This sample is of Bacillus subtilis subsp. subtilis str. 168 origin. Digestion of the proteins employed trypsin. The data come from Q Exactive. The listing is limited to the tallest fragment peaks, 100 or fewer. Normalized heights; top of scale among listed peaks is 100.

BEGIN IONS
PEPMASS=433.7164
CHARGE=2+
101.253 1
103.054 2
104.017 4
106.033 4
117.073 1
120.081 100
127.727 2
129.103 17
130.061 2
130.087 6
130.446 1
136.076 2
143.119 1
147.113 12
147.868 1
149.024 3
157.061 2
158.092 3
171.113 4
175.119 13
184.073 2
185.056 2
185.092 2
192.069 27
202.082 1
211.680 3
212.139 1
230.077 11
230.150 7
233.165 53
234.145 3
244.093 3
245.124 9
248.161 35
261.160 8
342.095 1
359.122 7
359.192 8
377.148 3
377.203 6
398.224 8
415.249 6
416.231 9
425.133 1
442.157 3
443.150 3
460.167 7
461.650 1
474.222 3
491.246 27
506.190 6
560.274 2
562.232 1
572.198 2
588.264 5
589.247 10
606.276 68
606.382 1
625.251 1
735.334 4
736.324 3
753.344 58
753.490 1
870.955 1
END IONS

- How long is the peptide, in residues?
  Peptide length = 7 residues.

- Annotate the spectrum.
  Imm-F 120.081
y1-18 129.103
y1-17 130.087
y1 147.113
internal DN-28 202.082
internal DN 230.077
y2-18 230.150
a2 233.165
internal NE 244.093
y2 248.161
b2 261.160
internal DNE 359.122
y3-18 359.192
internal FDN 377.148
y3 377.203
internal DNET 460.167
y4-17 474.222
y4 491.246
internal FDNE 506.190
y5-18 588.264
y5-17 589.247
y5 606.276
y6-18 735.334
y6 753.344

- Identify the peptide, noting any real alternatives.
  1. IFDNETK [high, 99%]